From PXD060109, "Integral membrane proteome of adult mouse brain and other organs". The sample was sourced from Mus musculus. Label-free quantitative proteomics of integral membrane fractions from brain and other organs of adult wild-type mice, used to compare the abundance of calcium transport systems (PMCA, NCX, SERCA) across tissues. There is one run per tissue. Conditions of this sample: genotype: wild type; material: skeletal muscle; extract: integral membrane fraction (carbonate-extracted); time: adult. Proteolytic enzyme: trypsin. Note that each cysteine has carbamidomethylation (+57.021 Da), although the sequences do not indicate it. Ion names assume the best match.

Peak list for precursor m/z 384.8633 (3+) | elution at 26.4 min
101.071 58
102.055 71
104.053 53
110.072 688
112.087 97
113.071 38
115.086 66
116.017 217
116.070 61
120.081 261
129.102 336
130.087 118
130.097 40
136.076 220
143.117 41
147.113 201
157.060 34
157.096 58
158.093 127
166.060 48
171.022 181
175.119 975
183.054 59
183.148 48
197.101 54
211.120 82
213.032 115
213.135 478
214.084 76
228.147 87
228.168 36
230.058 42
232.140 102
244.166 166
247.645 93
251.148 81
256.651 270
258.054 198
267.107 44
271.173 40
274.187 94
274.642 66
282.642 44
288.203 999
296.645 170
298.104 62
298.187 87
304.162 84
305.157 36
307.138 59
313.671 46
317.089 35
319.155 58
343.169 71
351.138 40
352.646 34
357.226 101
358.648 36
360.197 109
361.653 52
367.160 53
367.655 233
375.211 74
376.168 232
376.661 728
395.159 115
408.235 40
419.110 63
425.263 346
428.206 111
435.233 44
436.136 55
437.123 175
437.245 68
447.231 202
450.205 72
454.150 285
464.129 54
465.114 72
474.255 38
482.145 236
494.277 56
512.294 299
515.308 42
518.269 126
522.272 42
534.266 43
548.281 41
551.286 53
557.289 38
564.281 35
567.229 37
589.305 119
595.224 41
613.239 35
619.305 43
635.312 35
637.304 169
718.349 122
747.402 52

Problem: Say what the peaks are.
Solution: 175.119 y_1+ +R, 232.140 y_2+ +G, 360.197 y_3+ +Q, 447.231 y_4+ +S, 518.269 y_5+ +A, 589.305 y_6+ +A, 718.349 y_7+ +E, 428.206 y_8++ +H, 435.233 b_4+, 564.281 b_5+ +E, 282.642 b_5++, 635.312 b_6+ +A, 158.093 y_1-NH3+, 343.169 y_3-NH3+, 157.096 a_2+, 548.281 int PLHEA, 101.071 Imm-Q, 102.055 Imm-E, 110.072 Imm-H, 112.087 Imm-R-NH3

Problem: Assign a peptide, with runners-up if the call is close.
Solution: SPLHEAASQGR, probability 99%

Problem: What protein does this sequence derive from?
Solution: Ankyrin repeat and SOCS box protein 5 (Asb5, Q9D1A4), residues 72 to 82.